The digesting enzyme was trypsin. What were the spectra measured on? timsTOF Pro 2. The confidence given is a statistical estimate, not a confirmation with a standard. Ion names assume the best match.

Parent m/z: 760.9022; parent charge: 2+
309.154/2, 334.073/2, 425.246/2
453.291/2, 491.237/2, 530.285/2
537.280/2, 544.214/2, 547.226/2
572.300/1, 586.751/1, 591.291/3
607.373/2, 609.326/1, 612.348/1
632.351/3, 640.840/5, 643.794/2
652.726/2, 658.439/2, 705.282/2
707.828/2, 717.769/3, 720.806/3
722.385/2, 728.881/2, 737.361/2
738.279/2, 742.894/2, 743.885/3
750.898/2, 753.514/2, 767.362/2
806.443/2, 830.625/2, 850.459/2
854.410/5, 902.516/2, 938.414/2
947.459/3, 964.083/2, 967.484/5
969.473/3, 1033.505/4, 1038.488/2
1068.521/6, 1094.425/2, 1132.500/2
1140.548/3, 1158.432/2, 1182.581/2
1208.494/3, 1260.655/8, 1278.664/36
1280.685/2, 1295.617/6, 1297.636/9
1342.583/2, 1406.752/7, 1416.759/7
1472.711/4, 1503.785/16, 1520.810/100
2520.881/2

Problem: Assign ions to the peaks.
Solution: 767.362: y6; 854.410: y7; 967.484: y8; 1068.521: y9; 1278.664: y11; 1406.752: y12; 453.291: b4; 1260.655: b11; 1520.810: prec

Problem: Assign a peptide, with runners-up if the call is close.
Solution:
- NKPLTLSNYQTNK [99%]